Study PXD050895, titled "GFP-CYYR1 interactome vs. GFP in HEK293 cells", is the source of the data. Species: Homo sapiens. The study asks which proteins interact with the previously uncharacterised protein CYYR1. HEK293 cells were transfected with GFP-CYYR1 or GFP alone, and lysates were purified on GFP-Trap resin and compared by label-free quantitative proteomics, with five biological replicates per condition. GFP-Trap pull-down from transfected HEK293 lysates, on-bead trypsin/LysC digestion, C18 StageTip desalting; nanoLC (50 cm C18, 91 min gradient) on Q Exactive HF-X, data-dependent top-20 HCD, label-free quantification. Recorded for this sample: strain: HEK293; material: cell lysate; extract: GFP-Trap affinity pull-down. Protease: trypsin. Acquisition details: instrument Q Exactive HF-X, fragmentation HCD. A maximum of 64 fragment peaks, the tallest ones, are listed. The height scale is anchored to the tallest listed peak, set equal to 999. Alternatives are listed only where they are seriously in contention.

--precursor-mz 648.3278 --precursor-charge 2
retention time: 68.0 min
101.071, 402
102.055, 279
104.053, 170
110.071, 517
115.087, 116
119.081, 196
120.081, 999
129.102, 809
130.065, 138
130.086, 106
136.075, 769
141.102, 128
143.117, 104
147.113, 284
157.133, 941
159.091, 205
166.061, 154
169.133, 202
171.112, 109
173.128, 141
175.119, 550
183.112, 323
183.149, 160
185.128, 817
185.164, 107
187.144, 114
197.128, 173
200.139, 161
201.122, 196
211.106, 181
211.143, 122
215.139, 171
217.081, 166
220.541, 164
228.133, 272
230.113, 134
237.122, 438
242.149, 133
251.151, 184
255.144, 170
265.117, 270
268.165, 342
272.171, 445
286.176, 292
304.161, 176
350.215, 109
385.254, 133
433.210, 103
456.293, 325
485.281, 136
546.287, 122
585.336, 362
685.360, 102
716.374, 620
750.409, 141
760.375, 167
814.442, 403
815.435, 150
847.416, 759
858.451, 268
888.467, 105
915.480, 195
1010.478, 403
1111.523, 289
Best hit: ALTYMMEALPR
Confidence: 0.99
PTMs: none; Molecular formula: C57H94N14O16S2; Calculated monoisotopic mass: 1294.6414 Da; Bonds covered: 9 of 10; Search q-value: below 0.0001; Protein: E3 ubiquitin-protein ligase TRIP12 (TRIP12, Q14669); Protein positions: 504-514; Precursor neutral mass: 1294.641 Da
Explained peaks:
ion	m/z
immonium E	102.055
immonium M	104.053
immonium Y	136.075
a_2	157.133
y_1	175.119
int LP-CO	183.149
b_2	185.128
int LT-CO	187.144
int LT-H2O	197.128
int LP	211.143
int LT	215.139
int TY-CO	237.122
y_2-NH3	255.144
int TY	265.117
b_3-H2O	268.165
y_2	272.171
b_3	286.176
y_3	385.254
y_4	456.293
y_5	585.336
y_6	716.374
y_7	847.416
y_8	1010.478
y_9	1111.523